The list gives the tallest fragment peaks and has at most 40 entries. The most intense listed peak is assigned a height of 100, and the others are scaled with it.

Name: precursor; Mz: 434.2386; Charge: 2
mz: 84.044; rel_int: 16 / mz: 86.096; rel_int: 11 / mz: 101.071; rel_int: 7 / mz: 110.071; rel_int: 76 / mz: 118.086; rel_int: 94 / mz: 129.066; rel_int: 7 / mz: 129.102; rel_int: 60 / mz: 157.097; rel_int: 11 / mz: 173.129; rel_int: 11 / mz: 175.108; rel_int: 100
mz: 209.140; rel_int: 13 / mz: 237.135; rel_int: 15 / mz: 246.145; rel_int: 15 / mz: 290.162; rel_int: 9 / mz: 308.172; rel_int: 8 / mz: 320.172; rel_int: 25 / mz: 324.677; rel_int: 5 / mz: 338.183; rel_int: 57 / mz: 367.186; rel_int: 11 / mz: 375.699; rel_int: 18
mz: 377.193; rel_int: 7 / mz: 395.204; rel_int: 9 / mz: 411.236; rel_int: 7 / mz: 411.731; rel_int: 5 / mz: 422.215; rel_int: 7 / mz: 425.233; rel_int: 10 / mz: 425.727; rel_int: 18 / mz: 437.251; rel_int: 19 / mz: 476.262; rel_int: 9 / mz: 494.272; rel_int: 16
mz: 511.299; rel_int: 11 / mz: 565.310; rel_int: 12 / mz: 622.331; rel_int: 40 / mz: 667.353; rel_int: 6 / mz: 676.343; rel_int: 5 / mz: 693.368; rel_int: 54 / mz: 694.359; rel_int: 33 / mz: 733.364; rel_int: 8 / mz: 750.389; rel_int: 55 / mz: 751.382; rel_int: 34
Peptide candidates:
* SIHVGQAGV, very strong
Formula: C37H62N12O12; Matched intensity: 78%; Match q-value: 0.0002
Fragment assignments: immonium Q-NH3 84.044; immonium L/I 86.096; immonium Q 101.071; immonium H 110.071; y1 118.086; int(AG) 129.066; y2-H2O 157.097; a2 173.129; y2 175.108; int(HV-CO) 209.140; int(HV) 237.135; y3 246.145; b3-H2O 320.172; b3 338.183; b8-NH3^2 367.186; b8^2 375.699; int(HVGQ) 422.215; p-H2O^2 425.233; p-NH3^2 425.727; b4 437.251; b5-H2O 476.262; b5 494.272; b6 622.331; y7 667.353; b7-NH3 676.343; b7 693.368; b8-NH3 733.364; b8 750.389

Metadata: Sampled organism(s): Homo sapiens. Sample conditions: run type: fraction series; strain: SK-N-MC expressing HLA-A*02:01; material: cells; health: Ewing sarcoma; treatment: interferon gamma; dose: 100 IU/mL; time: 24 h; extract: HLA class I peptides (bb7.2 immunoprecipitation); fraction: 3. Was there a digestion step? No, the peptides were measured without protease treatment. MS2 spectra: HCD, acquired on Orbitrap Fusion.